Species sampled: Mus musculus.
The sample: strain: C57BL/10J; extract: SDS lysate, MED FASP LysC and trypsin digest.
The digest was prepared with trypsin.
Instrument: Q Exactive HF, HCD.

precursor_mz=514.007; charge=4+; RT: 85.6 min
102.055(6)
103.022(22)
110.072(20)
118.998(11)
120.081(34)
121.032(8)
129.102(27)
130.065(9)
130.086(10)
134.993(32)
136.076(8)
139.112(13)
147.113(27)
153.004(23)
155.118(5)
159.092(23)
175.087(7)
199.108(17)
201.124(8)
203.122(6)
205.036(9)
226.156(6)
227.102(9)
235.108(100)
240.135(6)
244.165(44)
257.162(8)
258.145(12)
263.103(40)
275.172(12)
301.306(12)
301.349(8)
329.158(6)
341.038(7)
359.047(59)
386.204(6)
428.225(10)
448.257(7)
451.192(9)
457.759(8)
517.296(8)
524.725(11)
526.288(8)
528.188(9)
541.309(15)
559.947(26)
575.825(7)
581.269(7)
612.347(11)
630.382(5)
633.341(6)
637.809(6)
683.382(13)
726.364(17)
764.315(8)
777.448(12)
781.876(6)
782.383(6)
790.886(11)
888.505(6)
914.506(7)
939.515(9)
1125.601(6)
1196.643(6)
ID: DFLPEGEDVHHFLLEQK [99%]
Matched intensity: 50% | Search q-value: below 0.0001 | Protein: Eukaryotic translation initiation factor 4 gamma 3 (Eif4g3, Q80XI3) | Position in protein: 1379-1395 | Organism: Mus musculus | Order not fixed by the main ion series: D1-F2, G6-E7, L14-E15
Annotated peaks: 235.108 [a2+], 263.103 [b2+], 120.081 [immonium F], 147.113 [y1+], 129.102 [y1-H2O+], 559.947 [y14+++], 110.072 [immonium H], 199.108 [internal PE-CO], 726.364 [y12++], 275.172 [y2+], 258.145 [y2-NH3+], 777.448 [y6+], 790.886 [y13++], 130.086 [y1-NH3+], 227.102 [internal PE], 526.288 [y8++], 457.759 [y7++], 517.296 [y4+], 257.162 [y2-H2O+], 914.506 [y7+], 575.825 [y9++], 782.383 [y13-NH3++], 102.055 [immonium E], 386.204 [y3-H2O+], 781.876 [y13-H2O++], 633.341 [y10++], 630.382 [y5+]